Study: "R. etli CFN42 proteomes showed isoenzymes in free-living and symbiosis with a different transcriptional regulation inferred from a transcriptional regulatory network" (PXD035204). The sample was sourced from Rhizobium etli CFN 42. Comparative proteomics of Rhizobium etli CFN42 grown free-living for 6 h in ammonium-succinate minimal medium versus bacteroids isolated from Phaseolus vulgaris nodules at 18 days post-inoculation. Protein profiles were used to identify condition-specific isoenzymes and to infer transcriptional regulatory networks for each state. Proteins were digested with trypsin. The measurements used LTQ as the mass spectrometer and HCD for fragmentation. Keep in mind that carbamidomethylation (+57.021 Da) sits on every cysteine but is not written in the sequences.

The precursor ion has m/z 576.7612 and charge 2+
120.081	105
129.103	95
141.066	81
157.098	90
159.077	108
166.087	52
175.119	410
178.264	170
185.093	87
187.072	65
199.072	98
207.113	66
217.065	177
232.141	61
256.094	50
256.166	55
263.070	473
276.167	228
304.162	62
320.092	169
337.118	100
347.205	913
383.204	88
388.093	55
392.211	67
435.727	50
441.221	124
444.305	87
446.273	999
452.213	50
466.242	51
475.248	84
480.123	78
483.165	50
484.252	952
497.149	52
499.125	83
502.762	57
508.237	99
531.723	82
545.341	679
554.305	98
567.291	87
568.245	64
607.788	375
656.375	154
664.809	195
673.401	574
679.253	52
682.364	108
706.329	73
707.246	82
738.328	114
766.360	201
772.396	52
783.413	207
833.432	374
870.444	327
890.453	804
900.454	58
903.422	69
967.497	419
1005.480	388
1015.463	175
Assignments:
m/z 175.119: y1 +R
m/z 276.167: y2 +T
m/z 347.205: y3 +A
m/z 446.273: y4 +V
m/z 545.341: y5 +V
m/z 673.401: y6 +Q
m/z 833.432: y7 +C
m/z 890.453: y8 +G
m/z 1005.480: y9 +D
m/z 263.070: b2 +M[Oxidation]D
m/z 320.092: b3 +G
m/z 480.123: b4 +C
m/z 707.246: b6 +QV
m/z 656.375: y6-NH3
m/z 199.072: b2-CH4SO
m/z 256.094: b3-CH4SO
m/z 679.253: a6
m/z 568.245: p-NH3^2
Best candidate: M[Oxidation]DGCQVVATR
Certainty: confident
Modifications: oxidation on M1
Molecular formula: C44H77N15O17S2
Error: +1.3 ppm
Intensity explained: 53%
Cleavages seen: 9 of 9
From protein: Large ribosomal subunit protein uL3 (rplC, Q2K9L6)
Protein's organism: Rhizobium etli
Neutral mass: 1151.508 Da